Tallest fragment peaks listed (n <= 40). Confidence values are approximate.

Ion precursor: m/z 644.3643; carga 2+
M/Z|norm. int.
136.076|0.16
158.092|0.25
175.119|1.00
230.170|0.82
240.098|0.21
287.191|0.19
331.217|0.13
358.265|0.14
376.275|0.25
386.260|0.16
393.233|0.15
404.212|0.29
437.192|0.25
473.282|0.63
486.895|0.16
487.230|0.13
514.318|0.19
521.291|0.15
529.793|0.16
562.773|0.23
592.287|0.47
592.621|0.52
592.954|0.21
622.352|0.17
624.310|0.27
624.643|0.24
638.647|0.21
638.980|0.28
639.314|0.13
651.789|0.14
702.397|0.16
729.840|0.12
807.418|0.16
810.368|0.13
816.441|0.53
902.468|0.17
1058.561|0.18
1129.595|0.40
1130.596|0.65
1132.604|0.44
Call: (tmt)-GVQSTNPTVR
Estimated probability: 0.99
Modified residues: a TMT 6/10/11-plex tag on the N-terminus
Molecular formula: C51[13C]4H95N16[15N]O18
Theoretical neutral mass: 1286.7146 Da
Bond coverage: 6 of 9
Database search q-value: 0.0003
Precursor neutral mass: 1286.714 Da
Order taken from the database: S4-T5, P7-V9
Peak labels: 175.119 is y(1), 230.170 is tag ion, 816.441 is b(6), 158.092 is y(1)-NH3, 514.318 is b(3), 287.191 is b(1), 902.468 is y(8), 702.397 is b(5), 386.260 is b(2), 358.265 is a(2)

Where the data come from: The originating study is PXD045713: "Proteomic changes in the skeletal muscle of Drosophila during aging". Origin (species): Drosophila melanogaster. Recorded for this sample: run type: fraction series; strain: w1118; material: thorax (skeletal muscle), male; mixed conditions: age 1 week and 8 weeks; fraction: 10. The protease here was trypsin. Setup: Orbitrap Fusion, HCD.